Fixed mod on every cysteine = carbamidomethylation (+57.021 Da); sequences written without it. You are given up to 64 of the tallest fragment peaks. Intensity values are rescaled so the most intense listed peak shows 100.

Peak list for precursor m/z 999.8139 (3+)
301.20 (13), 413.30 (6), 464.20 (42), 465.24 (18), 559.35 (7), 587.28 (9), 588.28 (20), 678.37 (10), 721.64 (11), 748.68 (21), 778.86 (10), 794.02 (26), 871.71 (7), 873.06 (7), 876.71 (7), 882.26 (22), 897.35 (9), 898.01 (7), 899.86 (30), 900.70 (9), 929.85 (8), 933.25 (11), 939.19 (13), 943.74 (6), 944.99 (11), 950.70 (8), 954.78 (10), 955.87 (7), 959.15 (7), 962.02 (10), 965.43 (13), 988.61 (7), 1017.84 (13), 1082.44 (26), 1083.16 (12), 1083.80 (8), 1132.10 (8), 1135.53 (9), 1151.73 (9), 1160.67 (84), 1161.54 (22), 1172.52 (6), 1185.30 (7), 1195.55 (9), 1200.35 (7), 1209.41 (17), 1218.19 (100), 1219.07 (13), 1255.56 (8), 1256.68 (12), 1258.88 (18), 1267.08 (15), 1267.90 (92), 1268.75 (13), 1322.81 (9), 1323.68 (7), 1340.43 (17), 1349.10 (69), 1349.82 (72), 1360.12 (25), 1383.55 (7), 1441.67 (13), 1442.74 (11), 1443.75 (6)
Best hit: NWYVDGVEVHN(+0.98)AKTKPREEQFN(+0.98)STF [about even]; alternatively NWYVDGVEVHN(+0.98)AKTKPREEQ(+0.98)FNSTF [less likely]; alternatively NWYVDGVEVHNAKTKPREEQ(+0.98)FN(+0.98)STF [less likely]
Observed mass: 2996.420 Da
Peak identities (top candidate):
- 1218.19: y21++
- 1267.90: y22++
- 1160.67: y20++
- 1349.10: y23++
- 464.20: b3+
- 899.86: y15++ or y23+++
- 1082.44: y18++
- 882.26: b22+++
- 465.24: b3+ isotope
- 1017.84: y17++
- 301.20: b2+
- 944.99: b24+++
- 962.02: y24+++
- 678.37: b5+
- 1151.73: y20-H2O++
- 1322.81: b22++
- 1255.56: y10+
- 1132.10: y19++
- 1383.55: y11+

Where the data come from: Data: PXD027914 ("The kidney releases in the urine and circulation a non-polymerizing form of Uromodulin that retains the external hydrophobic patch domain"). The sample derives from Homo sapiens. Sample details: method: Orbitrap Fusion Lumos, chymotrypsin digest, CID. Digestion enzyme: chymotrypsin. The method of fragmentation was CID. Fragment tolerance: 0.5 m/z.